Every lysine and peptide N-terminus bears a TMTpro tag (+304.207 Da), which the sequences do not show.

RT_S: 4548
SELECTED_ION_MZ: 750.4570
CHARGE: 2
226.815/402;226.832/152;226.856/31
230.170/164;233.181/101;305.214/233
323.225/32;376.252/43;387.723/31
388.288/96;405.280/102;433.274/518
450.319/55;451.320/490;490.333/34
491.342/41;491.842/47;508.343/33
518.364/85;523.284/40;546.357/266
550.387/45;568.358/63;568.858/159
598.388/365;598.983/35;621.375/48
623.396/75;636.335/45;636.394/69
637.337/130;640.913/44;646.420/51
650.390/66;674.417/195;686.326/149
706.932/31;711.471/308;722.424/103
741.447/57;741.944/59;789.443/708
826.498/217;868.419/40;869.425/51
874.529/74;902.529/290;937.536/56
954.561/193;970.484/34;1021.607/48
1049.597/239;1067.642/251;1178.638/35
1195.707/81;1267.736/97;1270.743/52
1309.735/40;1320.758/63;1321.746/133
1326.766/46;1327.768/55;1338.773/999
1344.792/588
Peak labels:
* 451.320 = y1 +K
* 598.388 = y2 +F
* 711.471 = y3 +I
* 826.498 = y4 +D
* 954.561 = y5 +Q
* 1067.642 = y6 +L
* 433.274 = b1 +Q
* 546.357 = b2 +L
* 674.417 = b3 +Q
* 789.443 = b4 +D
* 902.529 = b5 +I
* 1049.597 = b6 +F
* 937.536 = y5-NH3
* 405.280 = a1
* 518.364 = a2
* 646.420 = a3
* 874.529 = a5
* 1021.607 = a6
* 741.447 = prec-H2O^2
* 741.944 = prec-NH3^2
* 305.214 = intact tag
Likeliest peptide: QLQDIFK
Confidence in the match: very strong
Next best: none
Molecular formula: C57[13C]14H116N12[15N]4O18; Monoisotopic mass: 1498.9005 Da; Precursor error: -0.7 ppm; Explained intensity: 51%; Bond coverage: 6 of 6; Taxon: Bdellovibrio bacteriovorus; Residues the ladder does not order: none

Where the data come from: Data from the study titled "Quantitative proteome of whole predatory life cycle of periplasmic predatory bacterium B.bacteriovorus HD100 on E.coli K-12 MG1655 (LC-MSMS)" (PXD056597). Species of origin: Bdellovibrio bacteriovorus HD100. Sample details: strain: HD100 and K-12 MG1655; material: cell pellet; genotype: wild type; medium: Ca/HEPES buffer. Peptides were produced with trypsin as the protease. For these measurements the instrument was Orbitrap Fusion Lumos.